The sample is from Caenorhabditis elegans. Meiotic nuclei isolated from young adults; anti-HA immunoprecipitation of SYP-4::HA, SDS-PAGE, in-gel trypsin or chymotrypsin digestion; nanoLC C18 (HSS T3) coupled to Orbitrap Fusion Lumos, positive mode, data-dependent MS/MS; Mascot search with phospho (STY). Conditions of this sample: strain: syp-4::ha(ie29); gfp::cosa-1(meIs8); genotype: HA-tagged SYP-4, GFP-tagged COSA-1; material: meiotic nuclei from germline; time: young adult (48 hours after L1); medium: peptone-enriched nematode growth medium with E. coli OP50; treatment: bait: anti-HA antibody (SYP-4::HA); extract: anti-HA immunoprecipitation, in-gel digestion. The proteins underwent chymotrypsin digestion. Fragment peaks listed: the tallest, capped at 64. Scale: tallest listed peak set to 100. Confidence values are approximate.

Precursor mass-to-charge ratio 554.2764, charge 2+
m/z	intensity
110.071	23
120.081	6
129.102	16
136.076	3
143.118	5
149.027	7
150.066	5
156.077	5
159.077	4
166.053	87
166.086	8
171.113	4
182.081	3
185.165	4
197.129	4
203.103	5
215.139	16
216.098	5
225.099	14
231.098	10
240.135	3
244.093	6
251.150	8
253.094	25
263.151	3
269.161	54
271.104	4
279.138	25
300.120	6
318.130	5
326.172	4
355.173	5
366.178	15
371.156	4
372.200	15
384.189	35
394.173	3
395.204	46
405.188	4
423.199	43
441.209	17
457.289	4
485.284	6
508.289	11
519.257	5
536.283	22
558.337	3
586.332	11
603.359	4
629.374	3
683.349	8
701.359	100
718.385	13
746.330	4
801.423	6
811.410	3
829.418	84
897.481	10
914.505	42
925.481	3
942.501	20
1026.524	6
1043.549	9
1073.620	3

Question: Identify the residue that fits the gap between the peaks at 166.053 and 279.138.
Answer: The residue mass of leucine or isoleucine (L/I) is 113.084, which matches the gap of 113.085.

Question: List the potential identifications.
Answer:
1. SQRITDQLM[Oxidation]: 99%

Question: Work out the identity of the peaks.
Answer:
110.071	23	none
120.081	6	none
129.102	16	none
136.076	3	none
143.118	5	none
149.027	7	none
150.066	5	none
156.077	5	none
159.077	4	none
166.053	87	y1
166.086	8	none
171.113	4	none
182.081	3	none
185.165	4	none
197.129	4	none
203.103	5	none
215.139	16	y2-64
216.098	5	b2
225.099	14	none
231.098	10	none
240.135	3	none
244.093	6	none
251.150	8	none
253.094	25	none
263.151	3	none
269.161	54	none
271.104	4	none
279.138	25	y2
300.120	6	none
318.130	5	none
326.172	4	none
355.173	5	b3-17
366.178	15	none
371.156	4	none
372.200	15	b3
384.189	35	none
394.173	3	none
395.204	46	none
405.188	4	none
423.199	43	none
441.209	17	none
457.289	4	a4
485.284	6	b4
508.289	11	none
519.257	5	none
536.283	22	none
558.337	3	a5
586.332	11	b5
603.359	4	none
629.374	3	none
683.349	8	b6-18
701.359	100	b6
718.385	13	none
746.330	4	none
801.423	6	a7
811.410	3	b7-18
829.418	84	b7
897.481	10	none
914.505	42	a8
925.481	3	b8-17
942.501	20	b8
1026.524	6	none
1043.549	9	none
1073.620	3	none

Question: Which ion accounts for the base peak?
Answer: Peak at m/z 701.359, assigned b6: the first 6 residues (SQRITD), charge 1+.

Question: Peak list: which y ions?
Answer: y1 and y2.

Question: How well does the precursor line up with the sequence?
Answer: theoretical_mz=554.2768; error=-0.7 ppm.

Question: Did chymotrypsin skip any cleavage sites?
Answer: Total missed: 1 (after L8).